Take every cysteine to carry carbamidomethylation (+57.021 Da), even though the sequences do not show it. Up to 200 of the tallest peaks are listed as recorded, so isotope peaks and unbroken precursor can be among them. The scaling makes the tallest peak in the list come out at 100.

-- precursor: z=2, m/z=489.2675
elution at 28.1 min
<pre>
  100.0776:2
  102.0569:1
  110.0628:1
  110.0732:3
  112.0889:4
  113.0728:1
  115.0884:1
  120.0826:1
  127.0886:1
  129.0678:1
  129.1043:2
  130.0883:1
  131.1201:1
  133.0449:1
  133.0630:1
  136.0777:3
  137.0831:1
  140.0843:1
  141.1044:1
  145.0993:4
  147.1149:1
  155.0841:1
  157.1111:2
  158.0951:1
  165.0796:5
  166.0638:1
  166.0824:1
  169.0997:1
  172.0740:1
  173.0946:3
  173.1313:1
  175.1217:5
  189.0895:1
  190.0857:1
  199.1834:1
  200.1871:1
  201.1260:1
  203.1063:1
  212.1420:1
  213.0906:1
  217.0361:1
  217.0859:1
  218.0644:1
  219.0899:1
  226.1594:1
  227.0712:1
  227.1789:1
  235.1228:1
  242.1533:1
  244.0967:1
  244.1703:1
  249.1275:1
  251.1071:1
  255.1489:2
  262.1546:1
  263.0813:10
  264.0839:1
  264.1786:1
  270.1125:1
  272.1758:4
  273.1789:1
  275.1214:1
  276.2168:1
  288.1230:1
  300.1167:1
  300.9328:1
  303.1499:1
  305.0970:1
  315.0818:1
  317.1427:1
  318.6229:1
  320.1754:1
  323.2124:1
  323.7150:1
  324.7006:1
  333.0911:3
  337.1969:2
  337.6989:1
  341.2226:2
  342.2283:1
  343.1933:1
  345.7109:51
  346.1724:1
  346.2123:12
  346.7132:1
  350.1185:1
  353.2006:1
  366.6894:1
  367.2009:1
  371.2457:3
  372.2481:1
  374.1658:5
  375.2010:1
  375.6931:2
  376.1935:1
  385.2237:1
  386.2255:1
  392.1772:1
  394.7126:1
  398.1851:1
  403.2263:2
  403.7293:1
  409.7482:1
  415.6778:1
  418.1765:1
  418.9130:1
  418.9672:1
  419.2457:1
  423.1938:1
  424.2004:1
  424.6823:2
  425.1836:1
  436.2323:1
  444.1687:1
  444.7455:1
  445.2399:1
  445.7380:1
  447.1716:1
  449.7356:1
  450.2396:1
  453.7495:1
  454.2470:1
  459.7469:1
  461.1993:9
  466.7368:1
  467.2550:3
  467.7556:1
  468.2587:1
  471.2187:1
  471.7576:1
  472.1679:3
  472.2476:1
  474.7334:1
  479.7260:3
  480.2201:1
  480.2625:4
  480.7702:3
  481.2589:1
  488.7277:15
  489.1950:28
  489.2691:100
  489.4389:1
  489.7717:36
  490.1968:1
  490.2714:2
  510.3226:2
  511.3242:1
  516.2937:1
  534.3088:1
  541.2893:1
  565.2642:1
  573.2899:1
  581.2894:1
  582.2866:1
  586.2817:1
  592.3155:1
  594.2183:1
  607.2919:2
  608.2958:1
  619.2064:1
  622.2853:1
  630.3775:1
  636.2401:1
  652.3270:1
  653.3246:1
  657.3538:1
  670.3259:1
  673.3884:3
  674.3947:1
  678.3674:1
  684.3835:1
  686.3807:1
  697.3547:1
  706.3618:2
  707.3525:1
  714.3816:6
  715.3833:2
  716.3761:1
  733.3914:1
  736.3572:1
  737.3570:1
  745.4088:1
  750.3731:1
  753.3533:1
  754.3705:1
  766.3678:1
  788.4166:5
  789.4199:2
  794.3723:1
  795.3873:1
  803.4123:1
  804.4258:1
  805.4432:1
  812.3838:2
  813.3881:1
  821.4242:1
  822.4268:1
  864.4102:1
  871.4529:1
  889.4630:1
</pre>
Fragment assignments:
175.1217  y1
272.1758  y2
371.2457  y3
264.1786  y4²⁺
345.7109  y5²⁺
805.4432  y6
403.2263  y6²⁺
453.7495  y7²⁺
173.0946  b2
288.1230  b3
607.2919  b5
706.3618  b6
803.4123  b7
157.1111  y1-H2O
158.0951  y1-NH3
255.1489  y2-NH3
510.3226  y4-NH3
673.3884  y5-NH3
337.1969  y5-NH3²⁺
788.4166  y6-NH3
394.7126  y6-NH3²⁺
889.4630  y7-NH3
444.7455  y7-H2O²⁺
445.2399  y7-NH3²⁺
155.0841  b2-H2O
270.1125  b3-H2O
145.0993  a2
678.3674  a6
480.2625  p-H2O²⁺
489.2691  p²⁺
189.0895  int. TD-CO
217.0859  int. TD
320.1754  int. YR
419.2457  int. YRV
112.0889  R-NH3 immonium
136.0777  Y immonium
137.0831  Y immonium isotope
273.1789  y2 isotope
337.6989  y5-NH3²⁺ isotope
346.2123  y5²⁺ isotope
346.7132  y5²⁺ 2nd isotope
372.2481  y3 isotope
403.7293  y6²⁺ isotope
445.7380  y7-NH3²⁺ isotope
454.2470  y7²⁺ isotope
489.7717  p²⁺ isotope
490.2714  p²⁺ 2nd isotope
511.3242  y4-NH3 isotope
608.2958  b5 isotope
674.3947  y5-NH3 isotope
789.4199  y6-NH3 isotope
Rank 1: ATDYRVPR
P(correct): 99%
Close rivals: none close
Precursor error: +11.7 ppm; Share of listed intensity explained: 60%; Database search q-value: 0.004

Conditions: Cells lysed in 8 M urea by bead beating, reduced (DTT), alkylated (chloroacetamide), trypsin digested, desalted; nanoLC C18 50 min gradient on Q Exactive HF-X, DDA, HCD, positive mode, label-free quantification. Conditions of this sample: material: bacterial cells; medium: meat simulation medium; time: exponential growth phase. Enzymatic digestion was performed using trypsin. Fragment spectra were generated by HCD and measured on Q Exactive HF-X.